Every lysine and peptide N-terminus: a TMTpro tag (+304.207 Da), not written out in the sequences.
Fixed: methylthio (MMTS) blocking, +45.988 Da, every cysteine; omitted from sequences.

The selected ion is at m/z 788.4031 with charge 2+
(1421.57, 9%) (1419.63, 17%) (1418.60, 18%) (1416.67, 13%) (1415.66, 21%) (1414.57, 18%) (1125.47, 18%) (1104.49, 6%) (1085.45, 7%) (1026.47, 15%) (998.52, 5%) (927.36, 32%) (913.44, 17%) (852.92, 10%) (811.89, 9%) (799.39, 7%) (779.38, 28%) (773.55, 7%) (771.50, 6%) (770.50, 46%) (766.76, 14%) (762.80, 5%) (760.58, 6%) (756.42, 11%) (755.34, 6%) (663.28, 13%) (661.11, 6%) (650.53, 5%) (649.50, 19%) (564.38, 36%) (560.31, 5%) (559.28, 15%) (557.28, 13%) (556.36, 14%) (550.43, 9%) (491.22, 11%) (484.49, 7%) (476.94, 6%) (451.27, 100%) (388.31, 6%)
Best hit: GEGDCDVVK
Confidence in the match: confident
PTMs: only the fixed ones | Theoretical neutral mass: 1574.7930 Da | Mass error: -0.8 ppm | Backbone bonds with an ion: 5 of 8 | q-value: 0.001 | Precursor neutral mass: 1574.792 Da
Peak annotations: 451.27 [y1], 927.36 [b6], 779.38 [precursor-H2O²⁺], 649.50 [y3], 1125.47 [b8], 913.44 [y5], 1026.47 [b7], 663.28 [b4], 491.22 [b2], 550.43 [y2], 1085.45 [y7], 998.52 [a7], 650.53 [y3 iso1]

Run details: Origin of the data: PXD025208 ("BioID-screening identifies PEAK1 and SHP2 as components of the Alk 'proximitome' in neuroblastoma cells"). organism=Homo sapiens. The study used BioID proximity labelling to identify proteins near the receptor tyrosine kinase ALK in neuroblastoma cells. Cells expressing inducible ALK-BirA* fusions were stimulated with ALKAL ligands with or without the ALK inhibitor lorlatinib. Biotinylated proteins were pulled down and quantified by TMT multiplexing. Experimental condition: strain: neuroblastoma cell line expressing inducible ALK-BirA*; material: cells; extract: streptavidin pull-down of biotinylated proteins. Proteins were proteolysed with trypsin. Instrument = Orbitrap Fusion Lumos; fragmentation = CID. The fragment scans are low resolution (about ±0.5 m/z).